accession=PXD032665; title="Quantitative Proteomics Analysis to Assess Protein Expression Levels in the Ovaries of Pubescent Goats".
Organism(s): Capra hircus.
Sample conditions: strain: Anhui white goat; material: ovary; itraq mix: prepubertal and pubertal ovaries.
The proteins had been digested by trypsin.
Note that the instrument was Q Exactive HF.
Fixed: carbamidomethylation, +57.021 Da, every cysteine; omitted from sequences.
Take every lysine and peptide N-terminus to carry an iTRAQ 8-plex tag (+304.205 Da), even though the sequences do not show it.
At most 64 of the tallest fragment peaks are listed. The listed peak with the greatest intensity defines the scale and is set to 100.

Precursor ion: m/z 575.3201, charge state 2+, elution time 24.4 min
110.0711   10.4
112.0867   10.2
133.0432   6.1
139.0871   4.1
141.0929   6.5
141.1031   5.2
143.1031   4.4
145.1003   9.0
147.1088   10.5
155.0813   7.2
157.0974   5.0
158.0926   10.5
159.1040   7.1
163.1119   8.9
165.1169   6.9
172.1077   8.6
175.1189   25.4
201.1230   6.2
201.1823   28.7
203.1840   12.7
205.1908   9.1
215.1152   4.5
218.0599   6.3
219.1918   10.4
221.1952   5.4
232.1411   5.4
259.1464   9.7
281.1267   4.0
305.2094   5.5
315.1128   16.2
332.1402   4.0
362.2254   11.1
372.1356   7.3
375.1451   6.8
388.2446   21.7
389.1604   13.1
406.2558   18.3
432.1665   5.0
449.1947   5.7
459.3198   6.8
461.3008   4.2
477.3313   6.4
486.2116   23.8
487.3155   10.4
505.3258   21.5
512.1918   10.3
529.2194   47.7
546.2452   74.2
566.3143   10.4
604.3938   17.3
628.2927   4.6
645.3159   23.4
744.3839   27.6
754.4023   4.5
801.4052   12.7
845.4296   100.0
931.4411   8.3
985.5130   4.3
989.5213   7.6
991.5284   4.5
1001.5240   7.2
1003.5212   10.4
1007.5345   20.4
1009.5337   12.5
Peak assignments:
112.0867 imm R-NH3
133.0432 imm C(cam)
158.0926 y1-NH3
175.1189 y1
215.1152 y2-NH3
232.1411 y2
315.1128 int PGC
372.1356 int PGCG
375.1451 y3-NH3
406.2558 b1
432.1665 y4-NH3
449.1947 y4
477.3313 a2
487.3155 b2-H2O
505.3258 b2
529.2194 y5-NH3
546.2452 y5
566.3143 precursor-H2O^2
604.3938 b3
628.2927 y6-NH3
645.3159 y6
744.3839 y7
Likeliest peptide: TVVPGCGR
Match confidence: confident
Not ruled out: n/a
PTMs: only the fixed ones; Molecular formula: C41[13C]7H84N15[15N]O14S; Explained intensity: 43%; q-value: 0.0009; Source protein: Tetraspanin (CD151, A0A452DY90); Taxon: Capra hircus; Measured neutral mass: 1148.626 Da; Residues whose order the peaks leave open: G5-C6